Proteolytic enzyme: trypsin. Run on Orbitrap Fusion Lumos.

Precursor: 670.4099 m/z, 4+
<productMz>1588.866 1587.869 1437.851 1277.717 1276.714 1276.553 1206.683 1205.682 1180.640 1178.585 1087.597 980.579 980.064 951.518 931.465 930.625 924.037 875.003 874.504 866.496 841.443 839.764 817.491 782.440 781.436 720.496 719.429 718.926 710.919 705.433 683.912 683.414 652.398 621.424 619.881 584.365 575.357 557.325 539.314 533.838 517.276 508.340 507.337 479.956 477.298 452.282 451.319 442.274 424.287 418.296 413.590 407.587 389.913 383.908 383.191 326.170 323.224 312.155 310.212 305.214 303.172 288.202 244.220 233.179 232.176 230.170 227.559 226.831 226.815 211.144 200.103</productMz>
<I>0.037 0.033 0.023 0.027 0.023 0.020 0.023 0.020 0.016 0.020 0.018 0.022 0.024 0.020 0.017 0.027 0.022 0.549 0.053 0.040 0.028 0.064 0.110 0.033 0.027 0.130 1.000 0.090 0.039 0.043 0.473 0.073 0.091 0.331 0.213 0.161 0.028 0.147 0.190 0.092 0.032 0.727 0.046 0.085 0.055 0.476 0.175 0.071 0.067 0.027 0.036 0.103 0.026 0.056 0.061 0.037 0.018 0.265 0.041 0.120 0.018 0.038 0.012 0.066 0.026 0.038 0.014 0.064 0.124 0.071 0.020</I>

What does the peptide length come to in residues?
Length: 17 residues.

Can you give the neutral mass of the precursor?
That works out to 2677.610 Da: (m/z − 1.00728) × 4.

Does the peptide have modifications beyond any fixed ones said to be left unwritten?
The answer is yes: a TMTpro tag on the N-terminus, a TMTpro tag on K2, deamidation on Q3 and a TMTpro tag on K17.

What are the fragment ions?
* 719.429 = b8++
* 508.340 = y2
* 875.003 = b11++
* 683.912 = b7++
* 621.424 = y3
* 312.155 = PVD internal
* 619.881 = b6++
* 451.319 = y1
* 584.365 = b5++
* 720.496 = y4
* 305.214 = tag ion
* 817.491 = b10++
* 533.838 = b4++
* 211.144 = PI internal
* 383.191 = APVD internal
* 477.298 = b3++
* 310.212 = PIV internal
* 866.496 = b11-NH3++
* 710.919 = b8-NH3++
* 326.170 = DPI internal
* 575.357 = b5-H2O++
* 930.625 = y6
* 980.064 = b13++
* 1437.851 = b8
* 200.103 = AQ internal

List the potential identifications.
[TMTpro]-SK[TMTpro]Q[Deamidated]LTAQAPVDPIVLGK[TMTpro]
Confidence: fairly high
Other possibilities: -

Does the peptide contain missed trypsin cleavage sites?
1 found, after K2.